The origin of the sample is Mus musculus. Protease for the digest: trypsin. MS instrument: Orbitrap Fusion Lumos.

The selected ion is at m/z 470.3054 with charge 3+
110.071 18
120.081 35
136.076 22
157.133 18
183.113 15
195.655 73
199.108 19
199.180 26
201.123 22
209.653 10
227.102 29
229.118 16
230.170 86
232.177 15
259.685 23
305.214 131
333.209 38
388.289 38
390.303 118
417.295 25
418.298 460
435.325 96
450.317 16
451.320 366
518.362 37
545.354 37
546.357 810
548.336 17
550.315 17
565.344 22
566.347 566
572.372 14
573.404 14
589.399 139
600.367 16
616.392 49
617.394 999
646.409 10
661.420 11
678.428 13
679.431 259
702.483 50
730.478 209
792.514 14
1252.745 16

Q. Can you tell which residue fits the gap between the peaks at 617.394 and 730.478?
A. Observed 113.084, residue mass 113.084, matched to leucine or isoleucine (L/I).

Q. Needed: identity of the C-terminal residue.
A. The residue is lysine (K).

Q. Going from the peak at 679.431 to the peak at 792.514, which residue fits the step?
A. Observed difference: 113.083. Matching residue: leucine or isoleucine (L/I). Residue mass: 113.084.

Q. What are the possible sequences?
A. (+304.21)-IQALLDK(+304.21)
Confidence: firm, 99%
Competing matches: nothing close

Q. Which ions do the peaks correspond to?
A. 201.123 is int(LD-CO), 229.118 is int(LD), 305.214 is intact tag, 390.303 is a1, 418.298 is b1, 451.320 is y1, 518.362 is a2, 546.357 is b2, 548.336 is y2-H2O, 566.347 is y2, 589.399 is a3, 600.367 is b3-NH3, 617.394 is b3, 661.420 is y3-H2O, 679.431 is y3, 702.483 is a4, 730.478 is b4, 792.514 is y4

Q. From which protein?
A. Catalase (Cat, P24270), residues 493 to 499 (shared; other genes: 1).

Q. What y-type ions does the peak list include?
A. y1, y2, y3 and y4.

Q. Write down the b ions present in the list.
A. b1, b2, b3 and b4.

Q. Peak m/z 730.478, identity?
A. m/z 730.478 is assigned as b4, that is, the first 4 residues (IQAL), charge 1+.